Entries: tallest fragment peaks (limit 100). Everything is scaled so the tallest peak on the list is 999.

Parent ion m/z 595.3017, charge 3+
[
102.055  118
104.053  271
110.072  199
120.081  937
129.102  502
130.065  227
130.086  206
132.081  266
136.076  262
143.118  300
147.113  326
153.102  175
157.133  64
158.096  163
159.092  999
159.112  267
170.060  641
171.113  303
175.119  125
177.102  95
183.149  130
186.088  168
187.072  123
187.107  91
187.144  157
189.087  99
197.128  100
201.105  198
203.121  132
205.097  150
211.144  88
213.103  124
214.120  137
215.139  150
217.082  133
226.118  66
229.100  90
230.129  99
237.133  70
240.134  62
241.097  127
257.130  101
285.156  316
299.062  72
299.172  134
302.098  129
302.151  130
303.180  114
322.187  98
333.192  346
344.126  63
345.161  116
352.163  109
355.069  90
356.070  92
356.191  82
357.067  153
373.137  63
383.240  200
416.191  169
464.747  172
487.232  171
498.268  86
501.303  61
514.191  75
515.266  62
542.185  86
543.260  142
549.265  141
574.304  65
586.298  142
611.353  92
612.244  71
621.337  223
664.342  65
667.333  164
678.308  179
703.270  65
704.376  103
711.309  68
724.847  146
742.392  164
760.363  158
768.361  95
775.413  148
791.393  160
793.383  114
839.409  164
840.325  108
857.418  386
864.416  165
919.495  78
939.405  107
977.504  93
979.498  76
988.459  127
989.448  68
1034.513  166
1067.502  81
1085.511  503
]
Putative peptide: VAMVNAIPMN[Deamidated]MLDHVK, high, 99%
PTMs: deamidation on N10 | Theoretical neutral mass: 1782.8831 Da | Mass error: +0.1 ppm | Explained intensity: 31% | From protein: FACT complex subunit spt16 (dre4, Q8IRG6) | Protein positions: 874-889 | Taxon: Drosophila melanogaster | Precursor neutral mass: 1782.883 Da
Explained peaks:
immonium M: 104.053
immonium H: 110.072
y1-H2O: 129.102
y1-NH3: 130.086
a2: 143.118
y1: 147.113
b2-H2O: 153.102
b2: 171.113
int VNA: 285.156
int NAI: 299.172
b3: 302.151
int PMN[Deamidated]: 344.126
int MVN: 345.161
int DHV: 352.163
y3: 383.240
y4: 498.268
b5: 515.266
y9(2+): 543.260
b6: 586.298
y5: 611.353
y6: 742.392
y7-H2O: 839.409
y7: 857.418
y8: 988.459
y9-H2O: 1067.502
y9: 1085.511

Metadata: Taxonomy: Drosophila melanogaster. Peptides were produced with trypsin as the protease. Which instrument and fragmentation? Q Exactive and HCD.